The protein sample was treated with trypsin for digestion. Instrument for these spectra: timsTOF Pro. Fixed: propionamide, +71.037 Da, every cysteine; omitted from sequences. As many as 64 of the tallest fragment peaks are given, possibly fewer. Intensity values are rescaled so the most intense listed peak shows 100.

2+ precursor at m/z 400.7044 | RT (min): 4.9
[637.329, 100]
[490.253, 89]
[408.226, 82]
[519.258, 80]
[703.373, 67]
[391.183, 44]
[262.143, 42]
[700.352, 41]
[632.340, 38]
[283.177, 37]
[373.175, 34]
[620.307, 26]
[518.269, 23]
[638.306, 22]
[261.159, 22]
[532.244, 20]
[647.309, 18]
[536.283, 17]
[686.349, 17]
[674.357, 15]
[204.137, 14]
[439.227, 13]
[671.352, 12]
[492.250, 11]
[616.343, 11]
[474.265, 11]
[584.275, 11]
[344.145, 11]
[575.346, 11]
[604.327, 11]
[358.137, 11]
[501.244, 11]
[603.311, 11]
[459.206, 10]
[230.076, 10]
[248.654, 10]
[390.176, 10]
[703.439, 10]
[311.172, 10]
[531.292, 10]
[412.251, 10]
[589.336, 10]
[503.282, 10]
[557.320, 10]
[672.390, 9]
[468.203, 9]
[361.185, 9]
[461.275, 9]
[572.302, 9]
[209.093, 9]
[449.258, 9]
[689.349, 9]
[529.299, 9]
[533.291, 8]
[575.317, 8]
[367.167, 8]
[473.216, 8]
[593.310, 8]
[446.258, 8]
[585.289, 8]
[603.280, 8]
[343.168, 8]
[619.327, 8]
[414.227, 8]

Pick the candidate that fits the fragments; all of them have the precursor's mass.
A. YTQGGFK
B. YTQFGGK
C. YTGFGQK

(B)

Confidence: high, 99%
Peak labels: 204.137 [y_2]; 261.159 [y_3]; 408.226 [y_4]; 536.283 [y_5]; 637.329 [y_6]; 519.258 [y_5-NH3]; 619.327 [y_6-H2O]; 620.307 [y_6-NH3]; 390.176 [int. QFGG]